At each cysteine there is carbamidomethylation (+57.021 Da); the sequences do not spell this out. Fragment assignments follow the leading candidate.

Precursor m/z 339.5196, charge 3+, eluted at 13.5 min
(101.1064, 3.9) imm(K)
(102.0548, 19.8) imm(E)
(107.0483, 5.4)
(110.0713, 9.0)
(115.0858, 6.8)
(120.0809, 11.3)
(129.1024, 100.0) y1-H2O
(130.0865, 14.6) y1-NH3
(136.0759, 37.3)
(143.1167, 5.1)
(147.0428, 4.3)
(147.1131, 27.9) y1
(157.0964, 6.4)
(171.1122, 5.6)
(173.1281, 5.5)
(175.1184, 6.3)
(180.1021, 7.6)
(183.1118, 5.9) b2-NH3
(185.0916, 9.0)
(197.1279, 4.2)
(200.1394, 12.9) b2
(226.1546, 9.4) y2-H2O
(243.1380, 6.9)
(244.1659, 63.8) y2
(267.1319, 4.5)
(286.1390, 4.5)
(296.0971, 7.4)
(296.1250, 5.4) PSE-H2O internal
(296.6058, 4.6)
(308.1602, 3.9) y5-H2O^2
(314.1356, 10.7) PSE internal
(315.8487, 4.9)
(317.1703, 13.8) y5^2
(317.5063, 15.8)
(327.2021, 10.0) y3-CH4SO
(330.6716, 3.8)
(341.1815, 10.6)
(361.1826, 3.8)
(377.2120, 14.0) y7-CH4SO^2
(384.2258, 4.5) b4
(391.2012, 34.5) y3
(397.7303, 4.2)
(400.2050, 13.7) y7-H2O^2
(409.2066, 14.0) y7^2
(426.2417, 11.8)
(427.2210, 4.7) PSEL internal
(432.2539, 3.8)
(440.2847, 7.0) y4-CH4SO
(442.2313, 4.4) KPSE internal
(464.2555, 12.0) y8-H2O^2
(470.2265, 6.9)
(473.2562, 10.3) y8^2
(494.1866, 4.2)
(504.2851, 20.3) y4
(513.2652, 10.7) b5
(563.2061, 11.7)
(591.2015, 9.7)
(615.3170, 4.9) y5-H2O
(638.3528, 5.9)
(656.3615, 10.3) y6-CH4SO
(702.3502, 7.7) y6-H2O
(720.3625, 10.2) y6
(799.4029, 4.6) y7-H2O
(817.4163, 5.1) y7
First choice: AKPSELM[Oxidation]PK
Chance of being right: 99%
Mods: oxidation on M7
Molecular formula: C44H77N11O14S
Theoretical neutral mass: 1015.5372 Da
Precursor error: -0.2 ppm
Matched intensity: 67%
Protein match: WASH complex subunit 5 (WASHC5, Q12768)
Location: 732-740
Observed mass: 1015.537 Da
Order not shown by the fragments: none

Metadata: Sample from Homo sapiens. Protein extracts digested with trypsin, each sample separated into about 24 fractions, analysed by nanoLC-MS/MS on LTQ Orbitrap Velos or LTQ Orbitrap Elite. Protease: trypsin. Peptide fragmentation: HCD.